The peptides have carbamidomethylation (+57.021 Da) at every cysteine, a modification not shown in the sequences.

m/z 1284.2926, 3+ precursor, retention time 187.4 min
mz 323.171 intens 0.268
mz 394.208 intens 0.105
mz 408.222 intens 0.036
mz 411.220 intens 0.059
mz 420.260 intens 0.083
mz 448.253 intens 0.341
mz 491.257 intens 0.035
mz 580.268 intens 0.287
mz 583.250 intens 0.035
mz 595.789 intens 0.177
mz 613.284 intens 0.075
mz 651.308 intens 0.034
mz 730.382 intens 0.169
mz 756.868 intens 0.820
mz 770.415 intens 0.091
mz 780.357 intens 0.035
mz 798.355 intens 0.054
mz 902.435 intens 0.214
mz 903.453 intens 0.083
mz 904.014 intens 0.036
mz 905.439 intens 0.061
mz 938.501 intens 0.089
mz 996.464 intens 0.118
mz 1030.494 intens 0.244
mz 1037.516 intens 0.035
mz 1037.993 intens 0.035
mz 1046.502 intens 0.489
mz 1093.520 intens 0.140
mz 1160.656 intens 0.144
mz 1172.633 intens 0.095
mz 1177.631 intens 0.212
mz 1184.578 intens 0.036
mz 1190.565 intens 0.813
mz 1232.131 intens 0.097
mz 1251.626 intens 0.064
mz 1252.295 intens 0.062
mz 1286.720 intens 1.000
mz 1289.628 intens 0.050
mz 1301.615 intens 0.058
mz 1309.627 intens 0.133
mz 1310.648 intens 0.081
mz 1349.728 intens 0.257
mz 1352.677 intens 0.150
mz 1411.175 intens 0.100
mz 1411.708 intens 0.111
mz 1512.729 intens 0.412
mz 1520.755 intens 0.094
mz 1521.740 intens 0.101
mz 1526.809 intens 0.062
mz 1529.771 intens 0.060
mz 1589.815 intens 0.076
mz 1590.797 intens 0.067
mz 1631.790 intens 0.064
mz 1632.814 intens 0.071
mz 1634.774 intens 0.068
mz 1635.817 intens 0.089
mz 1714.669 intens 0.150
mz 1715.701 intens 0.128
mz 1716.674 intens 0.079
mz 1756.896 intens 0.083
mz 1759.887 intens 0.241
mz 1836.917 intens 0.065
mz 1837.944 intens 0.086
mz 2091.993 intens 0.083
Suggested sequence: YYQQPPGPVPGPAPAPAAPPAQGEPPQPPPTGQSDYTK
Match confidence: probable
Not ruled out: nothing close
PTMs: none; Molecular formula: C176H256N44O54; Error: -2.0 ppm; Share of listed intensity explained: 55%; Cleavages seen: 13 of 37; From protein: Far upstream element-binding protein 2 (KHSRP, Q92945); Species: Homo sapiens; Observed mass: 3849.856 Da; Order not shown by the fragments: Y1-Q4, P5-V9, P10-G11, P12-A13, P14-A15, P16-A18, P19-E24, P25-Q27, P30-T31, G32-Q33, S34-D35, Y36-K38
Interpreted peaks:
323.17 → internal QPP
394.21 → internal PPAQ
408.22 → internal PAPAA
411.22 → y3
448.25 → internal PPGPV
491.26 → internal PGPAPA
580.27 → internal PPAQGE
583.25 → b4
595.79 → y11(2+)
613.28 → y5
651.31 → y12-17(2+)
756.87 → y14(2+)
780.36 → y7-18
798.36 → y7
996.46 → y9
1030.49 → b9
1037.52 → y20-18(2+)
1037.99 → y20-17(2+)
1046.50 → y20(2+)
1093.52 → y10
1184.58 → b11
1190.57 → y11
1301.62 → y12-17
1352.68 → b13
1411.18 → y29(2+)
1512.73 → y14
1520.76 → b15
1759.89 → b18
2091.99 → y20

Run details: The sample derives from Homo sapiens. Recorded for this sample: strain: K562; treatment: none (nuclear proteome); extract: nuclear extract, FASP digest; method: label-free, SAX fractionation; fraction: SAX pH 11. Method used for fragmentation: HCD.